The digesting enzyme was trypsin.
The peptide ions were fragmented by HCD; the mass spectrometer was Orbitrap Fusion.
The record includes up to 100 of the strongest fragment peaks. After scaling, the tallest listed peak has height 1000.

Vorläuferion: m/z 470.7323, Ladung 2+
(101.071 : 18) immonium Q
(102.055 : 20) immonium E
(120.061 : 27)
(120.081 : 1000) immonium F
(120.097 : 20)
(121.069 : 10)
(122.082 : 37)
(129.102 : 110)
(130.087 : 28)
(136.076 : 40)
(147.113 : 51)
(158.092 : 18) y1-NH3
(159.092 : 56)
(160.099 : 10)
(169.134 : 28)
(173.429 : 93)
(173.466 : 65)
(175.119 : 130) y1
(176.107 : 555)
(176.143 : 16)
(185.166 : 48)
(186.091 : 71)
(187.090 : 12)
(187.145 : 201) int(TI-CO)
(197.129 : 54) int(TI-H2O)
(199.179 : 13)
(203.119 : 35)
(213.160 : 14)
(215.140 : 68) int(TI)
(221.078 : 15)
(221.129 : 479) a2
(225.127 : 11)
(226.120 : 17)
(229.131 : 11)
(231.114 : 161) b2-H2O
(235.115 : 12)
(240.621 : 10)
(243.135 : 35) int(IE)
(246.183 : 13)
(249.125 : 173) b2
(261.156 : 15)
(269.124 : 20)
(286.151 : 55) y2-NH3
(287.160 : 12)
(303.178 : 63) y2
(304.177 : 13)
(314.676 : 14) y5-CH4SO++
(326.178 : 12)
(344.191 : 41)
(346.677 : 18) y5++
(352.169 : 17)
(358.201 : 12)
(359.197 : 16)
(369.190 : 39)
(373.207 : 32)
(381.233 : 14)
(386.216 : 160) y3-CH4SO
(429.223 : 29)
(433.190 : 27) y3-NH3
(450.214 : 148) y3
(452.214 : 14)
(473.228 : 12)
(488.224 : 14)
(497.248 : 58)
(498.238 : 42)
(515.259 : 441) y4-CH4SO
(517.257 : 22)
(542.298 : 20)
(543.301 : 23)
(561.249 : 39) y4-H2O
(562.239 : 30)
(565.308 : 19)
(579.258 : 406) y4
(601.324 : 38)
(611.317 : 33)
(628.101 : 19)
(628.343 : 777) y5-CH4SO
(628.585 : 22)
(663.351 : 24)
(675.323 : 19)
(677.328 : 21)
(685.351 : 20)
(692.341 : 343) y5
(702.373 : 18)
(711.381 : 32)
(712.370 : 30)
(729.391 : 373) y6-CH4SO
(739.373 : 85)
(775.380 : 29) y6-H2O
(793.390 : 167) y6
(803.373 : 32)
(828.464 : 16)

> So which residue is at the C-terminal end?
Arginine (R).

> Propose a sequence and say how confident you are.
FTIEM(ox)QR, high, 99%

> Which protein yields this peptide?
DNA integrity scanning protein DisA (disA, Q8RGW9), residues 343 to 349.

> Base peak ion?
The peak at m/z 120.081 comes from immonium F, that is, the immonium ion of phenylalanine.

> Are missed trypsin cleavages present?
Missed sites: 0.

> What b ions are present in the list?
b2.